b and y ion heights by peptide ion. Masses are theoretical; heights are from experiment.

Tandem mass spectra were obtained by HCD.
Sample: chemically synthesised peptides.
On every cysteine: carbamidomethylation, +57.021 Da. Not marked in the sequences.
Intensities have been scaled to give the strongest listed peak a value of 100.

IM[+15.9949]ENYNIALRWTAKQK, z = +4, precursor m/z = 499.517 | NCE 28
> pico 551.330 intens. 100 <y9^2>
> pico 515.811 intens. 38 <y8^2>
> pico 607.872 intens. 35 <y10^2>
> pico 504.212 intens. 23 <b4>
> pico 664.893 intens. 14 <y11^2>
> pico 667.276 intens. 11 <b5>
> pico 261.127 intens. 10 <b2>
> pico 781.319 intens. 10 <b6>
> pico 627.993 intens. 5 <y15^3>
> pico 147.113 intens. 4 <y1>
> pico 405.584 intens. 4 <y10^3>
> pico 459.269 intens. 4 <y7^2>
> pico 275.171 intens. 3 <y2>
> pico 367.889 intens. 3 <y9^3>
> pico 390.169 intens. 3 <b3>
> pico 474.303 intens. 3 <y4>
> pico 403.266 intens. 2 <y3>
> pico 746.425 intens. 2 <y12^2>
> pico 803.447 intens. 2 <y13^2>
> pico 443.598 intens. 1 <y11^3>
> pico 497.953 intens. 1 <y12^3>
> pico 575.351 intens. 1 <y5>
> pico 616.986 intens. 1 <b15^3>

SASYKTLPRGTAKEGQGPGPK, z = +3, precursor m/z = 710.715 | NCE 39
> pico 797.439 intens. 100 <y16^2>
> pico 159.076 intens. 60 <b2>
> pico 861.487 intens. 56 <y17^2>
> pico 398.240 intens. 53 <y4>
> pico 455.261 intens. 48 <y5>
> pico 244.166 intens. 47 <y2>
> pico 246.108 intens. 40 <b3>
> pico 690.373 intens. 38 <y14^2>
> pico 746.915 intens. 27 <y15^2>
> pico 640.341 intens. 24 <y7>
> pico 301.187 intens. 21 <y3>
> pico 943.018 intens. 21 <y18^2>
> pico 986.534 intens. 21 <y19^2>
> pico 292.164 intens. 16 <y6^2>
> pico 769.384 intens. 14 <y8>
> pico 147.113 intens. 10 <y1>
> pico 1126.585 intens. 9 <y12>
> pico 638.314 intens. 7 <b6>
> pico 897.479 intens. 7 <y9>
> pico 1379.739 intens. 6 <y14>
> pico 968.516 intens. 5 <y10>
> pico 583.320 intens. 4 <y6>
> pico 681.380 intens. 4 <b13^2>
> pico 617.333 intens. 3 <b12^2>
> pico 409.172 intens. 2 <b4>
> pico 641.847 intens. 2 <y13^2>
> pico 866.952 intens. 2 <b17^2>
> pico 943.990 intens. 2 <b19^2>
> pico 1069.564 intens. 2 <y11>
> pico 449.243 intens. 1 <y9^2>
> pico 502.780 intens. 1 <b9^2>

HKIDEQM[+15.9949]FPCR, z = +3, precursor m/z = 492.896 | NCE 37
> pico 432.202 intens. 100 <y3>
> pico 579.271 intens. 46 <y4>
> pico 175.119 intens. 26 <y1>
> pico 335.150 intens. 14 <y2>
> pico 216.605 intens. 12 <y3^2>
> pico 266.161 intens. 11 <b2>
> pico 494.272 intens. 10 <b4>
> pico 726.306 intens. 7 <y5>
> pico 379.245 intens. 5 <b3>
> pico 623.315 intens. 4 <b5>
> pico 751.373 intens. 4 <b6>
> pico 247.640 intens. 3 <b4^2>
> pico 376.190 intens. 2 <b6^2>
> pico 290.139 intens. 1 <y4^2>
> pico 312.161 intens. 1 <b5^2>

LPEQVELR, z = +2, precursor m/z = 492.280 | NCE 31
> pico 435.738 intens. 100 <y7^2>
> pico 773.415 intens. 36 <y6>
> pico 644.373 intens. 29 <y5>
> pico 870.468 intens. 19 <y7>
> pico 288.203 intens. 14 <y2>
> pico 516.314 intens. 14 <y4>
> pico 417.246 intens. 8 <y3>
> pico 211.144 intens. 6 <b2>
> pico 175.119 intens. 5 <y1>
> pico 340.187 intens. 2 <b3>
> pico 696.356 intens. 1 <b6>

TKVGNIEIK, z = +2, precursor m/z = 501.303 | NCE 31
> pico 772.456 intens. 100 <y7>
> pico 673.388 intens. 45 <y6>
> pico 230.150 intens. 41 <b2>
> pico 260.197 intens. 20 <y2>
> pico 450.779 intens. 20 <y8^2>
> pico 329.218 intens. 18 <b3>
> pico 147.113 intens. 16 <y1>
> pico 742.409 intens. 8 <b7>
> pico 389.239 intens. 6 <y3>
> pico 616.366 intens. 4 <y5>
> pico 613.367 intens. 3 <b6>
> pico 855.493 intens. 3 <b8>
> pico 502.324 intens. 2 <y4>
> pico 500.283 intens. 1 <b5>
> pico 900.551 intens. 1 <y8>

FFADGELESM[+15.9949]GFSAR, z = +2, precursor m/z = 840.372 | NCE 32
> pico 295.144 intens. 100 <b2>
> pico 900.388 intens. 69 <y8>
> pico 771.345 intens. 67 <y7>
> pico 1013.472 intens. 67 <y9>
> pico 1385.600 intens. 51 <y13>
> pico 1199.536 intens. 45 <y11>
> pico 1314.563 intens. 43 <y12>
> pico 537.278 intens. 37 <y5>
> pico 333.188 intens. 31 <y3>
> pico 366.181 intens. 17 <b3>
> pico 684.313 intens. 16 <y6>
> pico 175.119 intens. 15 <y1>
> pico 481.208 intens. 14 <b4>
> pico 1142.515 intens. 14 <y10>
> pico 480.257 intens. 9 <y4>
> pico 246.156 intens. 8 <y2>
> pico 667.272 intens. 8 <b6>
> pico 1532.669 intens. 3 <y14>
> pico 538.230 intens. 2 <b5>
> pico 780.356 intens. 2 <b7>
> pico 507.240 intens. 1 <y9^2>

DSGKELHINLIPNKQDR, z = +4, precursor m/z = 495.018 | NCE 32
> pico 757.395 intens. 100 <y6>
> pico 549.307 intens. 54 <y9^2>
> pico 379.201 intens. 46 <y6^2>
> pico 418.204 intens. 44 <y3>
> pico 554.293 intens. 44 <b10^2>
> pico 497.751 intens. 41 <b9^2>
> pico 175.119 intens. 34 <y1>
> pico 440.730 intens. 29 <b8^2>
> pico 384.188 intens. 22 <b7^2>
> pico 546.299 intens. 22 <y4>
> pico 674.378 intens. 22 <y11^2>
> pico 660.342 intens. 20 <y5>
> pico 449.921 intens. 17 <y11^3>
> pico 630.309 intens. 17 <b6>
> pico 767.368 intens. 17 <b7>
> pico 435.743 intens. 15 <y7^2>
> pico 610.835 intens. 15 <b11^2>
> pico 290.146 intens. 12 <y2>
> pico 870.479 intens. 12 <y7>
> pico 880.452 intens. 10 <b8>
> pico 517.225 intens. 7 <b5>
> pico 203.066 intens. 5 <b2>
> pico 273.653 intens. 5 <y4^2>
> pico 1097.606 intens. 5 <y9>
> pico 1107.579 intens. 5 <b10>
> pico 388.183 intens. 2 <b4>
> pico 601.651 intens. 2 <b16^3>
> pico 659.362 intens. 2 <b12^2>
> pico 716.383 intens. 2 <b13^2>
> pico 994.495 intens. 2 <b9>

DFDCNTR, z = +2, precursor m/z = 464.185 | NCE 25
> pico 665.267 intens. 100 <y5>
> pico 550.240 intens. 26 <y4>
> pico 263.103 intens. 20 <b2>
> pico 390.210 intens. 8 <y3>
> pico 406.671 intens. 8 <y6^2>
> pico 378.130 intens. 5 <b3>
> pico 276.167 intens. 4 <y2>
> pico 175.119 intens. 3 <y1>
> pico 333.137 intens. 3 <y5^2>
> pico 275.624 intens. 1 <y4^2>

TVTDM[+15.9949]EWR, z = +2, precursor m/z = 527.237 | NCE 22
> pico 853.351 intens. 100 <y6>
> pico 201.123 intens. 38 <b2>
> pico 427.179 intens. 24 <y6^2>
> pico 752.303 intens. 10 <y5>
> pico 637.276 intens. 5 <y4>
> pico 302.171 intens. 4 <b3>
> pico 361.198 intens. 4 <y2>
> pico 476.713 intens. 3 <y7^2>
> pico 175.119 intens. 2 <y1>
> pico 490.241 intens. 2 <y3>
> pico 417.198 intens. 1 <b4>

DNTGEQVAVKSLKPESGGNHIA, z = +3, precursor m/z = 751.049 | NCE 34
> pico 230.077 intens. 100 <b2>
> pico 881.411 intens. 62 <y9>
> pico 331.125 intens. 23 <b3>
> pico 441.209 intens. 20 <y9^2>
> pico 340.198 intens. 19 <y3>
> pico 655.316 intens. 16 <y7>
> pico 203.139 intens. 15 <y2>
> pico 568.284 intens. 15 <y6>
> pico 517.189 intens. 14 <b5>
> pico 754.415 intens. 13 <y15^2>
> pico 961.010 intens. 11 <y19^2>
> pico 669.362 intens. 10 <y13^2>
> pico 956.474 intens. 10 <b19^2>
> pico 1009.506 intens. 10 <y10>
> pico 1011.534 intens. 9 <y20^2>
> pico 803.949 intens. 8 <y16^2>
> pico 1209.622 intens. 8 <y12>
> pico 388.146 intens. 6 <b4>
> pico 718.896 intens. 6 <y14^2>
> pico 784.358 intens. 6 <y8>
> pico 867.979 intens. 6 <y17^2>
> pico 505.257 intens. 5 <y10^2>
> pico 645.247 intens. 5 <b6>
> pico 605.315 intens. 4 <y12^2>
> pico 744.316 intens. 4 <b7>
> pico 914.421 intens. 4 <b9>
> pico 256.135 intens. 3 <y5^2>
> pico 454.241 intens. 3 <y4>
> pico 511.262 intens. 3 <y5>
> pico 815.353 intens. 3 <b8>
> pico 842.431 intens. 3 <b16^2>
> pico 932.500 intens. 3 <y18^2>
> pico 1025.003 intens. 3 <b20^2>
> pico 1122.590 intens. 3 <y11>
> pico 1129.548 intens. 3 <b11>
> pico 899.453 intens. 2 <b18^2>
> pico 1242.632 intens. 2 <b12>
> pico 1337.717 intens. 2 <y13>

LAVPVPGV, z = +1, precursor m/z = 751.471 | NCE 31
> pico 272.160 intens. 100 <y3>
> pico 381.250 intens. 24 <b4>
> pico 468.282 intens. 11 <y5>
> pico 284.197 intens. 8 <b3>
> pico 185.128 intens. 7 <b2>
> pico 480.318 intens. 7 <b5>
> pico 567.350 intens. 2 <y6>
> pico 371.229 intens. 1 <y4>